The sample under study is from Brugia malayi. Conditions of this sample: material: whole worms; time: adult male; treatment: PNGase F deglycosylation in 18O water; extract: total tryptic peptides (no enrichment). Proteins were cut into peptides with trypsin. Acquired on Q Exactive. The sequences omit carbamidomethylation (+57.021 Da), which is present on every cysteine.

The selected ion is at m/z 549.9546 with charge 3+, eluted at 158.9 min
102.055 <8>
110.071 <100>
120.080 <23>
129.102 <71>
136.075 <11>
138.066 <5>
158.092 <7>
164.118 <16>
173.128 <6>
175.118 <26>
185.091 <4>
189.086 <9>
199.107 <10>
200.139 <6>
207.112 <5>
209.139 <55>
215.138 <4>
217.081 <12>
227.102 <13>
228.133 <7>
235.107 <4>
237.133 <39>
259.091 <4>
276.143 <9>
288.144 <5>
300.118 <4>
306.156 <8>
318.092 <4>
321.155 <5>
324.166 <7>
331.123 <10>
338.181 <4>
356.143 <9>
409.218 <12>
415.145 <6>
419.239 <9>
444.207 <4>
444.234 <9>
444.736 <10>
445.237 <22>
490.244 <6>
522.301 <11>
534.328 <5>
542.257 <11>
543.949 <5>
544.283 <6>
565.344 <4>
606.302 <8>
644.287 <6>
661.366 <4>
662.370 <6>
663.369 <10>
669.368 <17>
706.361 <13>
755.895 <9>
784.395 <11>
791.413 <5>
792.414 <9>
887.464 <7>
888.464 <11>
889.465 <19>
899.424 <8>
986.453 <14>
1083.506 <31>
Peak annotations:
110.071	imm H
120.080	imm F
136.075	imm Y
158.092	y1-NH3
175.118	y1
185.091	int(PS)
207.112	int(AY-CO)
209.139	a2
235.107	int(AY)
237.133	b2
300.118	int(PSD)
306.156	b3-H2O
318.092	int(SDD)
321.155	y2-NH3
324.166	b3
338.181	y2
409.218	y3
415.145	int(PSDD)
419.239	b4-H2O
490.244	b9++
522.301	y4
542.257	y9++
543.949	prec-H2O+++
544.283	prec-H2O+++ isotope
565.344	b5
606.302	y10++
669.368	y5
706.361	y12++
755.895	y13++
784.395	y6
899.424	y7
986.453	y8
1083.506	y9
Shortlist:
#1 HVSIKPSDDFLAYR [99%]
Calculated mass: 1646.8417 Da; Explained intensity: 60%; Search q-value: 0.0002; From protein: mannose-6-phosphate isomerase (Bm13978, A0A4E9EY54); Residues: 382-395
Probably co-isolated: SENLAEIPEEILMR/3 at m/z 548.62, with b2 217.081, b3 331.123, b4 444.207, b6 644.287, y5 661.366, y7 887.464